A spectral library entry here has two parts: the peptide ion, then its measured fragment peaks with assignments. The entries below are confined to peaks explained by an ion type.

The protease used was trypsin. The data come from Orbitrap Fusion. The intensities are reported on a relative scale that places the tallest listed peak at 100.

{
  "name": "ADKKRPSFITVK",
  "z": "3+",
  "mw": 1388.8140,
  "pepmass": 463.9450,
  "mz": [129.102,130.086,147.112,159.076,187.071,246.180,347.228,401.923,440.265,457.941,474.284,522.303,529.325,538.334,563.822,572.828,602.381,613.356,622.358,659.897,1043.584],
  "y": [100.0,45.8,57.6,11.2,7.9,12.5,7.6,49.3,24.8,23.5,6.7,23.8,11.3,60.8,30.1,40.5,39.0,16.2,27.0,13.4,6.6],
  "label": ["y1-H2O","y1-NH3","y1","a2","b2","y2","y3","y10^3+","y11^3+","precursor-H2O^3+","y8^2+","b9^2+","y9-H2O^2+","y9^2+","b10-H2O^2+","b10^2+","y10^2+","b11-H2O^2+","b11^2+","y11^2+","b9"]
}
Certainty: very high, 99%

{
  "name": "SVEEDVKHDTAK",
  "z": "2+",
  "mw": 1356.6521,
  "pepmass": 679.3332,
  "mz": [129.101,130.086,147.112,159.112,187.106,218.149,316.149,319.195,434.225,445.193,512.756,521.762,560.221,571.278,577.272,586.278,626.799,670.323,699.373,798.439,913.464,1039.458,1042.499,1171.551],
  "y": [37.7,16.9,30.3,100.0,57.3,16.9,19.8,42.1,19.1,8.6,12.8,20.9,14.6,51.3,37.2,89.1,25.5,66.1,24.8,27.0,31.5,22.2,30.9,47.1],
  "label": ["y1-H2O","y1-NH3","y1","a2","b2","y2","b3","y3","y4","b4","y9-H2O^2+","y9^2+","b5","y5","y10-H2O^2+","y10^2+","y11-H2O^2+","precursor-H2O^2+","y6","y7","y8","b9","y9","y10"]
}
Certainty: very high, 99%

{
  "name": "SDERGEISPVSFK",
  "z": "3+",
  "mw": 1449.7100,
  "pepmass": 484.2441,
  "mz": [129.102,130.086,147.112,169.133,175.071,197.128,201.123,203.066,266.149,284.160,289.171,294.181,332.687,337.640,381.213,394.182,428.693,431.228,437.699,472.216,478.242,480.281,488.211,559.322,560.315,577.334,615.827,624.833,646.279,656.261,664.366,674.274,682.346,759.362,769.349,777.450,787.357,856.376,874.388],
  "y": [25.7,6.4,13.3,9.1,8.4,8.7,4.9,8.8,4.1,11.0,58.4,12.2,14.2,8.5,43.4,3.7,5.3,5.1,14.7,16.3,4.3,23.2,3.6,4.2,4.1,100.0,6.3,33.9,8.8,6.7,46.0,95.2,21.6,7.5,5.3,4.9,44.2,10.9,17.5],
  "label": ["y1-H2O","y1-NH3","y1","int PV-CO","a2","int PV","int IS","b2","int SPV-H2O","int SPV","y5^2+","y2","y6^2+","b6^2+","y3","b7^2+","b8-H2O^2+","int PVSF","b8^2+","int ERGE","precursor-H2O^3+","y4","b4","y5-H2O","y10^2+","y5","y11-H2O^2+","y11^2+","a6","b6-H2O","y6","b6","y12^2+","a7","b7-H2O","y7","b7","b8-H2O","b8"]
}
Certainty: very high, 99%

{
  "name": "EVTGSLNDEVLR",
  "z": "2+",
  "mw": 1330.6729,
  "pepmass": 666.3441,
  "mz": [159.076,175.119,201.123,211.107,228.098,229.118,246.108,288.203,312.155,330.167,369.177,387.271,429.738,456.210,464.249,464.745,474.222,493.255,516.314,543.284,552.288,631.339,657.337,728.355,745.384,858.467,927.493,928.478,945.497,984.507,985.498,1002.519,1085.561,1086.559,1103.566],
  "y": [9.0,23.0,100.0,19.2,9.4,30.1,12.1,18.1,23.6,6.0,10.7,14.7,5.1,14.3,11.2,4.2,3.7,3.8,24.6,26.9,31.8,33.0,6.2,9.5,99.5,57.4,4.3,4.8,45.3,4.1,4.3,68.9,3.8,4.0,98.3],
  "label": ["int TG","y1","a2","b2-H2O","int TGS-H2O","b2","int TGS","y2","b3-H2O","b3","b4-H2O","y3","y7^2+","b5-H2O","y8-H2O^2+","y8-NH3^2+","b5","y9-NH3^2+","y4","y10-H2O^2+","y10^2+","y5","precursor-H2O^2+","y6-NH3","y6","y7","y8-H2O","y8-NH3","y8","y9-H2O","y9-NH3","y9","y10-H2O","y10-H2O M+1","y10"]
}
Certainty: very high, 99%